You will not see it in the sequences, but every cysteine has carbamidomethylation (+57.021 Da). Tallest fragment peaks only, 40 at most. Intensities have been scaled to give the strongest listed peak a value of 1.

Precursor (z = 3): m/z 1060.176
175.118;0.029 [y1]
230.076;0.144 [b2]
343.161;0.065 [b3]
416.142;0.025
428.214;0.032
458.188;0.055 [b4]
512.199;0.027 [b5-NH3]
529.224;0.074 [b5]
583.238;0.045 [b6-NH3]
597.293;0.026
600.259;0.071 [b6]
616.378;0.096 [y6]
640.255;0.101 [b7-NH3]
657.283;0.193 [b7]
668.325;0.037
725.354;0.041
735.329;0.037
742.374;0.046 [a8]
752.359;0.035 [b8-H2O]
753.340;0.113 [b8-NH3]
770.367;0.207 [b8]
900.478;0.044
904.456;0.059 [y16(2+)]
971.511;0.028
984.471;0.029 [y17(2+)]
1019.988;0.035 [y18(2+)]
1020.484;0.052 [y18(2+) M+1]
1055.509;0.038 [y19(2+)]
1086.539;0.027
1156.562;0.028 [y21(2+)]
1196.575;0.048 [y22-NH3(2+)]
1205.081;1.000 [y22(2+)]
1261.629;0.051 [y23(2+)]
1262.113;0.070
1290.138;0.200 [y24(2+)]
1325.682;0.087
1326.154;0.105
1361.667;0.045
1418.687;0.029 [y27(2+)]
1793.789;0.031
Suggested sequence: DNIDAAGLPTTAACPAYEYRPEADATVVAR [90%]
Molecular formula: C136H212N38O48S
Matched intensity: 82%
Backbone bonds with an ion: 14 of 29
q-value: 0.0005
Observed mass: 3177.506 Da

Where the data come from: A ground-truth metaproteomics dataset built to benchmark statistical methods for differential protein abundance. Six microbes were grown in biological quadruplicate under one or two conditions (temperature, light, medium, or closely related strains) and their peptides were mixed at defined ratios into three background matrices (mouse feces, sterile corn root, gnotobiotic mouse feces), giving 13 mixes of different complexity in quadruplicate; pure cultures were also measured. Digestion protease: trypsin. Fragmentation by HCD; spectra measured on Orbitrap Exploris 480.